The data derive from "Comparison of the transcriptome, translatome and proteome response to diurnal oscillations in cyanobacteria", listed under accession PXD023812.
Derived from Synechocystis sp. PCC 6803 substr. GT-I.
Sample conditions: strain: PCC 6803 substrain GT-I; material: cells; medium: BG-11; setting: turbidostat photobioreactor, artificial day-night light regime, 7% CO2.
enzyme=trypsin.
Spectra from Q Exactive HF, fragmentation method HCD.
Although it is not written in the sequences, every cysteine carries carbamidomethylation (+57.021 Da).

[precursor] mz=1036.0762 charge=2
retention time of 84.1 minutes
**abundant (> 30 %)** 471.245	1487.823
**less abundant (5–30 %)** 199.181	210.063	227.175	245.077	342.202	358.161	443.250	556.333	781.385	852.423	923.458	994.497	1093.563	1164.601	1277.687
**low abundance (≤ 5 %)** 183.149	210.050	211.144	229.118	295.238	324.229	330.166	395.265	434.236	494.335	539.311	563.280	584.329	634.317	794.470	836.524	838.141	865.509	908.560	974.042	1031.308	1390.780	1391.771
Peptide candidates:
1) LIDEIPILAVAAAFAEGTTR [near certain]
Modifications: none
Theoretical neutral mass: 2070.1361 Da
Explained intensity: 92%
Source protein: 3-phosphoshikimate 1-carboxyvinyltransferase (aroA, Q59975)
Protein positions: 331-350
Protein's organism: Synechocystis sp.
Observed mass: 2070.138 Da
Order taken from the database: G17-R20
Fragment annotation: IP-CO internal = 183.149; a2 = 199.181; IP internal = 211.144; b2 = 227.175; ID internal = 229.118; DE internal = 245.077; IPI internal = 324.229; b3 = 342.202; IDE internal = 358.161; PILA internal = 395.265; y4 = 434.236; a4 = 443.250; b4 = 471.245; PILAV internal = 494.335; a5 = 556.333; y5 = 563.280; b5 = 584.329; y6 = 634.317; y7 = 781.385; b7 = 794.470; y8 = 852.423; y9 = 923.458; y10 = 994.497; y11 = 1093.563; y12 = 1164.601; y13 = 1277.687; y14 = 1390.780; y15 = 1487.823